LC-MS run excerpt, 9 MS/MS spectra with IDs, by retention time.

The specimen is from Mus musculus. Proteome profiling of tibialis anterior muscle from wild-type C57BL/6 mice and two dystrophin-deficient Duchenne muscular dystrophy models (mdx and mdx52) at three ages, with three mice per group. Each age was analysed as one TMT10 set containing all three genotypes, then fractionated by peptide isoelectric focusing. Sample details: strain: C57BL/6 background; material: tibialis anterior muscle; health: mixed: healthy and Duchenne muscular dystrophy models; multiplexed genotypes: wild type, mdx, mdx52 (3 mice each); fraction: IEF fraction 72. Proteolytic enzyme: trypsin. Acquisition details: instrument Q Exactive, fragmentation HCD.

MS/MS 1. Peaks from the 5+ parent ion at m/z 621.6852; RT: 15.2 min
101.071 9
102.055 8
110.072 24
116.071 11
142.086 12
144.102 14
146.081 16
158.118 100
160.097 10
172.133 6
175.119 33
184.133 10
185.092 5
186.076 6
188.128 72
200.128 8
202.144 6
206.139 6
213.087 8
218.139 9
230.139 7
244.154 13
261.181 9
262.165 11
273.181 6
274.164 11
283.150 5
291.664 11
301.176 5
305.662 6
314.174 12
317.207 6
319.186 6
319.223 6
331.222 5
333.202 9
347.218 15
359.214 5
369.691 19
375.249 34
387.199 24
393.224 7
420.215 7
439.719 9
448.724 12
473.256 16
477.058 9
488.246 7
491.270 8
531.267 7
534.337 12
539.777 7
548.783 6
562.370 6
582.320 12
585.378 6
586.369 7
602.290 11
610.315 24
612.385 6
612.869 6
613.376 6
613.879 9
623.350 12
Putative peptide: [+229.1629]-ENHQTGISPASEHHGGQETEM[+15.9949]NTPDR
ID confidence: high, 90%
Elemental formula: C122[13C]4H195N40[15N]O49S
Theoretical neutral mass: 3103.3853 Da
Explained intensity: 30%
Peak assignments: 175.12 = y1, 387.20 = y3, 110.07 = immonium H, 610.32 = b3, 369.69 = b4++, 473.26 = b2, 448.72 = b6++, 582.32 = a3, 602.29 = y5, 101.07 = immonium Q, 439.72 = b6-H2O++, 102.06 = immonium E, 488.25 = y4, 539.78 = b8-H2O++, 420.22 = b5++, 305.66 = b3++, 548.78 = b8++, 331.22 = a1, 359.21 = b1

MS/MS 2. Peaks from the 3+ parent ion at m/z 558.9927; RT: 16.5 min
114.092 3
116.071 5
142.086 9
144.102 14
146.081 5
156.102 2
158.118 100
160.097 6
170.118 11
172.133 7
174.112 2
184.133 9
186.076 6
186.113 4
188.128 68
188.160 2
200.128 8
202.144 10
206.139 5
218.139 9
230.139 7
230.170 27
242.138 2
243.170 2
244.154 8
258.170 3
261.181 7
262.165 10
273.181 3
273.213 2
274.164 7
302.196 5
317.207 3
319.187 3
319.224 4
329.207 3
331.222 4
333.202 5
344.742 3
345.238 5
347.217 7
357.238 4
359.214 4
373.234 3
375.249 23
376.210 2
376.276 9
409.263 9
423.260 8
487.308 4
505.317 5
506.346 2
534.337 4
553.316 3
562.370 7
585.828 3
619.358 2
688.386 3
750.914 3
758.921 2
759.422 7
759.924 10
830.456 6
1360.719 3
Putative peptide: [+229.1629]-EK[+229.1629]EPNNEK[+229.1629]
ID confidence: high, 90%
Elemental formula: C64[13C]12H126N15[15N]3O23
Theoretical neutral mass: 1673.9557 Da
Explained intensity: 15%
Peak assignments: 230.17 = whole tag, 376.28 = y1, 244.15 = y2-H2O++, 423.26 = b3++, 830.46 = y5, 505.32 = y2, 487.31 = y2-H2O, 359.21 = b1, 553.32 = precursor-NH3+++, 585.83 = b6++, 619.36 = y3

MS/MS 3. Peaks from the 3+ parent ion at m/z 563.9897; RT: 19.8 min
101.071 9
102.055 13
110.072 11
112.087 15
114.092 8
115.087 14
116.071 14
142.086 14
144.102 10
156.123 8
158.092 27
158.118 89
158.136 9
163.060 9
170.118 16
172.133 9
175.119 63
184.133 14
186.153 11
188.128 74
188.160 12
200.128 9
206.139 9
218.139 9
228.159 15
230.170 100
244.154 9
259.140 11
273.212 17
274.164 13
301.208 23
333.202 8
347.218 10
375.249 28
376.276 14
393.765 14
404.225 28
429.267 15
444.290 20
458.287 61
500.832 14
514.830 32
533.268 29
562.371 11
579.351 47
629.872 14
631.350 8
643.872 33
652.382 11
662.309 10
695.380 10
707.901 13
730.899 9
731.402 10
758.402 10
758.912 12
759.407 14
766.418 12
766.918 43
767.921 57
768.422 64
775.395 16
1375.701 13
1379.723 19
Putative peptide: [+229.1629]-AQK[+229.1629]ELEEQTR
ID confidence: very high, 99%
Elemental formula: C66[13C]8H126N18[15N]2O24
Theoretical neutral mass: 1688.9463 Da
Explained intensity: 43%
Peak assignments: 230.17 = whole tag, 175.12 = y1, 458.29 = b4++, 579.35 = b6++, 643.87 = b7++, 514.83 = b5++, 533.27 = y4, 404.23 = y3, 158.09 = y1-NH3, 301.21 = b1, 273.21 = a1, 775.40 = y6, 112.09 = immonium R-NH3, 429.27 = b2, 393.77 = b3++, 707.90 = b8++, 102.06 = immonium E, 259.14 = y2-NH3, 695.38 = y9++, 662.31 = y5, 101.07 = immonium Q, 631.35 = y8++

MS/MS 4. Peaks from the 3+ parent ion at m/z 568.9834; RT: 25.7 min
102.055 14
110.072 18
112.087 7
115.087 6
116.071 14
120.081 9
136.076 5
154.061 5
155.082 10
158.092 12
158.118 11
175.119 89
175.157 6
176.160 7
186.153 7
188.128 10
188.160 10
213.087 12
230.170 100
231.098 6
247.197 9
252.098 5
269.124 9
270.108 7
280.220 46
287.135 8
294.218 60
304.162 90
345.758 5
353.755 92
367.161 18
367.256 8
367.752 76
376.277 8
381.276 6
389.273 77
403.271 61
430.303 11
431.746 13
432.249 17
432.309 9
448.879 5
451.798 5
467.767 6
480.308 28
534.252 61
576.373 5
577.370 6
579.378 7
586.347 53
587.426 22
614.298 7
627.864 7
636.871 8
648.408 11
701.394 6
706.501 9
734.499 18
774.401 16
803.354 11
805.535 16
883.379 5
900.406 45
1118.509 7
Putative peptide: [+229.1629]-K[+229.1629]FAPGPDTEER
ID confidence: very high, 99%
Elemental formula: C70[13C]8H123N17[15N]2O23
Theoretical neutral mass: 1703.9248 Da
Explained intensity: 65%
Peak assignments: 230.17 = whole tag, 304.16 = y2, 175.12 = y1, 367.75 = b2++, 403.27 = b3++, 534.25 = y4, 294.22 = b1++, 586.35 = b7++, 900.41 = y8, 480.31 = b5++, 587.43 = b1, 734.50 = b2, 367.16 = internal PGPD, 805.54 = b3, 102.06 = immonium E, 158.09 = y1-NH3, 213.09 = internal PD, 803.35 = y7, 155.08 = internal PG, 120.08 = immonium F, 706.50 = a2, 636.87 = b8++, 287.14 = y2-NH3, 270.11 = internal GPD, 627.86 = b8-H2O++, 1118.51 = y10, 112.09 = immonium R-NH3, 701.39 = b9++, 231.10 = internal TE, 883.38 = y8-NH3, 451.80 = b4++

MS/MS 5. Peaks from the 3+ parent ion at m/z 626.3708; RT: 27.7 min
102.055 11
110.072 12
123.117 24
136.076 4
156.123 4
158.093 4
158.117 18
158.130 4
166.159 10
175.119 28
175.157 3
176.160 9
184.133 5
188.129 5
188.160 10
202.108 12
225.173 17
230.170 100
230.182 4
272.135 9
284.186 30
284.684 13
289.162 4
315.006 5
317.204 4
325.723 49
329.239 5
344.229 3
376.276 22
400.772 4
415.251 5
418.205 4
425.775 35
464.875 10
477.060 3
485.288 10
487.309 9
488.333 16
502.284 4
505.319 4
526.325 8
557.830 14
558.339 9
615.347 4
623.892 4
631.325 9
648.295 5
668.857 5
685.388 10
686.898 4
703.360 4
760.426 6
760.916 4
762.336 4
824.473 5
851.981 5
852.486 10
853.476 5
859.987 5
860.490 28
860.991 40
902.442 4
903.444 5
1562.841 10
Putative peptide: [+229.1629]-SGQEAAELK[+229.1629]EK[+229.1629]
ID confidence: high, 90%
Elemental formula: C73[13C]12H144N17[15N]3O26
Theoretical neutral mass: 1876.0874 Da
Explained intensity: 27%
Peak assignments: 230.17 = whole tag, 376.28 = y1, 488.33 = y4++, 102.06 = immonium E, 631.33 = b4, 487.31 = y2-H2O, 903.44 = b7 isotope, 902.44 = b7, 623.89 = y7++, 502.28 = b3, 505.32 = y2, 686.90 = b9++, 317.20 = b1

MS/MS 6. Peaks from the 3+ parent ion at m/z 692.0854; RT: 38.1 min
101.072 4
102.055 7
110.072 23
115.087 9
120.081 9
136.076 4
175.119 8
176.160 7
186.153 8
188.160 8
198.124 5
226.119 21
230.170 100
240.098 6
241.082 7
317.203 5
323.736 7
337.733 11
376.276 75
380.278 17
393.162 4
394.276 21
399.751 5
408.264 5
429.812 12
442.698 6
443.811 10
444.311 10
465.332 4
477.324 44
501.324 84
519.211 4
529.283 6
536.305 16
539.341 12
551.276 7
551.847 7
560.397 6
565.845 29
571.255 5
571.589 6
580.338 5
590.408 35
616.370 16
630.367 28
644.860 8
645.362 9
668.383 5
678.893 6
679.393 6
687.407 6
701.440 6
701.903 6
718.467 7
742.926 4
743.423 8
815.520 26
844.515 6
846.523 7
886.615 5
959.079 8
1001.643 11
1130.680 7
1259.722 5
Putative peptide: [+229.1629]-SK[+229.1629]LVDEEPQLTK[+229.1629]
ID confidence: very high, 99%
Elemental formula: C84[13C]12H163N18[15N]3O28
Theoretical neutral mass: 2073.2290 Da
Explained intensity: 68%
Peak assignments: 230.17 = whole tag, 501.32 = b5++, 376.28 = y1, 477.32 = y2, 590.41 = y3, 565.85 = b6++, 630.37 = b7++, 815.52 = y5, 226.12 = internal PQ, 394.28 = b3++, 1001.64 = b5, 337.73 = b2++, 444.31 = b4++ isotope, 443.81 = b4++, 743.42 = b9++ isotope, 718.47 = y4, 102.06 = immonium E, 1130.68 = b6, 679.39 = b8++ isotope, 701.44 = y4-NH3, 678.89 = b8++, 408.26 = y5++, 1259.72 = b7, 317.20 = b1, 198.12 = internal PQ-CO, 886.62 = b4, 399.75 = y5-NH3++, 742.93 = b9++, 101.07 = immonium Q

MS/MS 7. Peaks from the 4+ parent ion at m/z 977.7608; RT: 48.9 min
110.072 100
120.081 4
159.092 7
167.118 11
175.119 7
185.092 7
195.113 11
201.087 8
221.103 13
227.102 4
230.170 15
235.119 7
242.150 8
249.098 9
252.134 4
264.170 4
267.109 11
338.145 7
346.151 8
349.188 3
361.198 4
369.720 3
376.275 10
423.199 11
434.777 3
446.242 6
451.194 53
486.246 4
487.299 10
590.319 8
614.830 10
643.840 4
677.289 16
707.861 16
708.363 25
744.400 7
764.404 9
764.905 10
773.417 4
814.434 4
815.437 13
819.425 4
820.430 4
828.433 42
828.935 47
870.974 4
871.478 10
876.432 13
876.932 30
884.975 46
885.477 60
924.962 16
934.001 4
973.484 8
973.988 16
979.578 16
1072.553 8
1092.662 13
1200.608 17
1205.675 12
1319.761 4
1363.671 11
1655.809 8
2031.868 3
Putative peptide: [+42.0106]-AAEHPEPPK[+229.1629]GELQLPPPPPPGHYGAWAAQELQAR
ID confidence: very high, 99%
Elemental formula: C176[13C]4H268N47[15N]O50
Theoretical neutral mass: 3907.0008 Da
Explained intensity: 81%
Peak assignments: 110.07 = immonium H, 885.48 = b14++ isotope, 451.19 = b4, 828.94 = b13++ isotope, 884.98 = b14++, 828.43 = b13++, 708.36 = b11++ isotope, 1200.61 = y11, 973.99 = y18++ isotope, 707.86 = b11++, 677.29 = b6, 924.96 = y17++, 230.17 = whole tag, 876.43 = y16++, 815.44 = y7, 267.11 = internal EH, 423.20 = a4, 1363.67 = y12, 195.11 = internal PP, 167.12 = internal PP-CO, 487.30 = y4, 764.91 = b12++ isotope, 614.83 = b9++, 249.10 = internal EH-H2O, 764.40 = b12++, 242.15 = internal LQ, 201.09 = internal AE, 973.48 = y18++, 590.32 = b14+++, 1072.55 = y9, 338.15 = internal AEH, 175.12 = y1, 185.09 = b2, 235.12 = internal HP, 159.09 = immonium W, 744.40 = y6, 446.24 = internal PPPPG, 486.25 = internal PPPGH, 252.13 = internal PPG, 819.43 = b13-H2O++, 227.10 = internal PE, 349.19 = internal PPPG

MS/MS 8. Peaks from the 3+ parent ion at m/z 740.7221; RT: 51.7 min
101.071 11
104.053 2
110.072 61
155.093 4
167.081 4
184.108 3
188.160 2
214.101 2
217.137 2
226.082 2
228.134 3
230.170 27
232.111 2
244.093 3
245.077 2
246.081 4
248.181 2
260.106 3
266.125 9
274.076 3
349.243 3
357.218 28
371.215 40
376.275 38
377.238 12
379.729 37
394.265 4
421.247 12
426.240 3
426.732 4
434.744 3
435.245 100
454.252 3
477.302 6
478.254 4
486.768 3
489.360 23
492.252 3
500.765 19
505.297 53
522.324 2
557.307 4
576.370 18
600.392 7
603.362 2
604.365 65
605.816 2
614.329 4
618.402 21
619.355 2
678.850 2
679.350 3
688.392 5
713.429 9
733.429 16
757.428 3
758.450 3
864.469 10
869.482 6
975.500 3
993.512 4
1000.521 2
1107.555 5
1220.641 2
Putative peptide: [+229.1629]-FQVHQMLNEMDELK[+229.1629]
ID confidence: very high, 99%
Elemental formula: C92[13C]8H160N22[15N]2O28S2
Theoretical neutral mass: 2219.1484 Da
Explained intensity: 81%
Peak assignments: 435.25 = b5++, 604.37 = b3, 110.07 = immonium H, 505.30 = b2, 371.22 = b4++, 376.28 = y1, 230.17 = whole tag, 489.36 = y2, 618.40 = y3, 500.77 = b6++, 576.37 = a3, 733.43 = y4, 377.24 = b1, 101.07 = immonium Q, 864.47 = y5, 266.13 = internal HQ, 600.39 = y3-H2O, 869.48 = b5, 477.30 = a2, 1107.56 = y7, 993.51 = y6, 557.31 = b7++, 426.73 = b5-NH3++, 614.33 = b8++, 975.50 = y6-H2O, 492.25 = b6-NH3++, 426.24 = b5-H2O++, 349.24 = a1, 228.13 = internal QV, 260.11 = internal QM, 244.09 = internal NE, 679.35 = b9++ isotope, 678.85 = b9++, 1220.64 = y8, 605.82 = b8-NH3++, 245.08 = internal DE, 226.08 = internal NE-H2O, 1000.52 = b6, 232.11 = internal QM-CO, 104.05 = immonium M

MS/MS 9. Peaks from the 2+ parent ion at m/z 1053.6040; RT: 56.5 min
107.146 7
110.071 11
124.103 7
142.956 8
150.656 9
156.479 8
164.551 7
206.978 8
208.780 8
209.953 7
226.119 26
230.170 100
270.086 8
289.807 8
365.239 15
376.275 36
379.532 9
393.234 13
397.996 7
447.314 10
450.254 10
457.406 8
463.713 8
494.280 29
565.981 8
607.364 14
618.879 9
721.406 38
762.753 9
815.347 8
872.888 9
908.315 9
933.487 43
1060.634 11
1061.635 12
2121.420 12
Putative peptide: [+229.1629]-YTLNPDLPQFLQAK[+229.1629]
ID confidence: very high, 99%
Elemental formula: C93[13C]8H158N20[15N]2O26
Theoretical neutral mass: 2105.1927 Da
Explained intensity: 58%
Peak assignments: 230.17 = whole tag, 933.49 = b6, 721.41 = b4, 376.28 = y1, 494.28 = b2, 365.24 = a1, 607.36 = b3, 393.23 = b1, 1061.64 = y7 isotope, 1060.63 = y7, 447.31 = y2